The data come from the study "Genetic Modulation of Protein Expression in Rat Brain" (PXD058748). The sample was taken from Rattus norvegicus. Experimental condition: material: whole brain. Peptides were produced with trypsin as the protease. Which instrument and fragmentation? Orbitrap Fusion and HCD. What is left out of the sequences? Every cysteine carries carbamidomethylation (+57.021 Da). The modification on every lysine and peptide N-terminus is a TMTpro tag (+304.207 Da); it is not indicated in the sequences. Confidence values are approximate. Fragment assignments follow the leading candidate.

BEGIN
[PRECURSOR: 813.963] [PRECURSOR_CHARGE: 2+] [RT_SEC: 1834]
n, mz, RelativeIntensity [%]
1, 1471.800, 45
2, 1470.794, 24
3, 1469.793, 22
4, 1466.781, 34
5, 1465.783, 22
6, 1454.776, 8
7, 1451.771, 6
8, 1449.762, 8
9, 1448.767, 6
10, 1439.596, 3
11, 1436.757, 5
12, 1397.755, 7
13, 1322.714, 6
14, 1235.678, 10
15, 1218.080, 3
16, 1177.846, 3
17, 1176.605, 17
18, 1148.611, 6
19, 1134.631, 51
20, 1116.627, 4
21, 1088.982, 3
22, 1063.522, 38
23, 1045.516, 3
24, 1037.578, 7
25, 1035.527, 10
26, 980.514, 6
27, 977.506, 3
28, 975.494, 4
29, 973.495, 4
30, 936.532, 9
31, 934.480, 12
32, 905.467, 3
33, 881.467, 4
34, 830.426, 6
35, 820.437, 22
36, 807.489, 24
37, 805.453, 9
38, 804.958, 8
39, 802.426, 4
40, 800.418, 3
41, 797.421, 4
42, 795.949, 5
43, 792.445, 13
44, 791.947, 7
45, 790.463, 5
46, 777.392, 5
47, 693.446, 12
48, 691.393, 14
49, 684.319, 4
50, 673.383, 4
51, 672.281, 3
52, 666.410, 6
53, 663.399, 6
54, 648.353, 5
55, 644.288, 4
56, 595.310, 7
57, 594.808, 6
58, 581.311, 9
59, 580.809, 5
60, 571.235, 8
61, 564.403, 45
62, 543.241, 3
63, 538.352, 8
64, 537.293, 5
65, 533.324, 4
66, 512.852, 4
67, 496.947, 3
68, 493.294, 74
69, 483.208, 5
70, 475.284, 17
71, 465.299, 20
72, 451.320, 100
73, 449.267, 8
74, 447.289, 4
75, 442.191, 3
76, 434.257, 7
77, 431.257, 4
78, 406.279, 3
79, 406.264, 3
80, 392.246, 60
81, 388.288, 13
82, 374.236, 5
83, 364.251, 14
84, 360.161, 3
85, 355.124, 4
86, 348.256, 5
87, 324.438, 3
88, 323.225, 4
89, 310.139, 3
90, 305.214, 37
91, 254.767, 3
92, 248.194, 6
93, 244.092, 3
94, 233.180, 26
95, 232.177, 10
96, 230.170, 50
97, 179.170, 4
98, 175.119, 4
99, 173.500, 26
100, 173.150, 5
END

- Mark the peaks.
  244.09 int EN; 305.21 whole tag; 364.25 a1; 392.25 b1; 442.19 int PTEN; 451.32 y1; 465.30 a2; 475.28 b2-H2O; 493.29 b2; 564.40 y2; 571.24 int PTENE; 663.40 a4; 673.38 b4-H2O; 684.32 int PTENEL; 691.39 b4; 693.45 y3; 790.46 y4-NH3; 792.45 a5; 802.43 b5-H2O; 804.96 parent-H2O^2; 805.45 parent-NH3^2; 807.49 y4; 820.44 b5; 934.48 b6; 936.53 y5; 1035.53 a7; 1037.58 y6; 1045.52 b7-H2O; 1063.52 b7; 1116.63 y7-H2O; 1134.63 y7; 1148.61 a8; 1176.61 b8; 1235.68 y8

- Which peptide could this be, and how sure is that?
  STPTENELK
Match probability: 99%
Next best: none

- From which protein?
  Trafficking protein particle complex subunit 2-like protein (Trappc2l, B2RYU6), residues 19 to 27 (not unique: other genes encoding it, 1).

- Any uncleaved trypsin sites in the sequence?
  It has none.

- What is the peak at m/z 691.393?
  The ion b4 gives the peak at m/z 691.393; it corresponds to the first 4 residues (STPT), charge 1+.

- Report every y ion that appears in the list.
  y1, y2, y3, y4, y5, y6, y7 and y8.